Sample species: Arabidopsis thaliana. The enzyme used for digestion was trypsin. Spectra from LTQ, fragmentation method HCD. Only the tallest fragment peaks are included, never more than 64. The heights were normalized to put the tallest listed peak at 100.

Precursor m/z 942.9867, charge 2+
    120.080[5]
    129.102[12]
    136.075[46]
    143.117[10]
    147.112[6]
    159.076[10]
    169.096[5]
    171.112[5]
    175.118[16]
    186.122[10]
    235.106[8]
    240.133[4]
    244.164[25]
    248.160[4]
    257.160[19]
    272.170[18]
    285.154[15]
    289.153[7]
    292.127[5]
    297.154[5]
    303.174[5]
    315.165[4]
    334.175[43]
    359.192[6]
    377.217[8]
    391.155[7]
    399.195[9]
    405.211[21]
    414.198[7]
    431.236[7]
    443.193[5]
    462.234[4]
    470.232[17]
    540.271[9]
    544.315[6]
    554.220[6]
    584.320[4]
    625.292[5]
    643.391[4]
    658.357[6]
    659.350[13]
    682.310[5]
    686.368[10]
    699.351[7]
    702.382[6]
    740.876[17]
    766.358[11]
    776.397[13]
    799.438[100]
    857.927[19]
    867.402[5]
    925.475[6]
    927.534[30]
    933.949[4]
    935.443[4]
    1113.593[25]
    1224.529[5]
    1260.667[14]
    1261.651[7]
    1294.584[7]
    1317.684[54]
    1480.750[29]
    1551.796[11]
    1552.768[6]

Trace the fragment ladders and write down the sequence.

Taking the precursor at m/z 942.9867 with its charge of 2+, we get a neutral mass of 1883.959 Da.

The y ions, taken from the C-terminus, build up from water plus a proton (19.018):
y1 175.118: +156.100 = R
y2 303.174: +128.056 = Q
y3 431.236: +128.062 = Q
y4 544.315: +113.079 = L/I
y6 702.382: +158.067 = a gap that could be A + S, or G + T
y7 799.438: +97.056 = P
y8 927.534: +128.096 = K
y9 1113.593: +186.059 = E(+57.02)
y10 1260.667: +147.074 = F
y11 1317.684: +57.017 = G
y12 1480.750: +163.066 = Y
y13 1551.796: +71.046 = A
From the final y ion to the whole peptide (MH+): 333.17 = residues left unassigned

The b ladder begins at 1.007 (a proton) and is read from the N-terminus:
b2 171.112: +170.105 = a gap that could be A + V, or G + L/I
b3 334.175: +163.063 = Y
b4 405.211: +71.036 = A
b6 625.292: +220.081 = a gap that could be G + Y

Partial sequence: <170.105>YAYGFE(cam)KP<158.067>LQQR. Leu and Ile weigh the same, so both are written L.

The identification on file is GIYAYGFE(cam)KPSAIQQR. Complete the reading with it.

170.105 Da is GI, whose residues add up to 170.106.
158.067 Da is SA, whose residues add up to 158.069.
Total: 1883.953 Da calculated, 1883.959 Da from the precursor.

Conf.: 0.90
Interpreted peaks:
* 120.080 = imm. F
* 136.075 = imm. Y
* 143.117 = a2
* 159.076 = internal SA
* 171.112 = b2
* 175.118 = y1
* 235.106 = internal YA
* 292.127 = internal AYG
* 297.154 = internal E(cam)K-H2O
* 303.174 = y2
* 315.165 = internal E(cam)K
* 334.175 = b3
* 377.217 = a4
* 405.211 = b4
* 431.236 = y3
* 462.234 = internal FE(cam)K
* 544.315 = y4
* 554.220 = internal YGFE(cam)
* 625.292 = b6
* 659.350 = y11++
* 702.382 = y6
* 740.876 = y12++
* 776.397 = y13++
* 799.438 = y7
* 857.927 = y14++
* 927.534 = y8
* 1113.593 = y9
* 1260.667 = y10
* 1317.684 = y11
* 1480.750 = y12
* 1551.796 = y13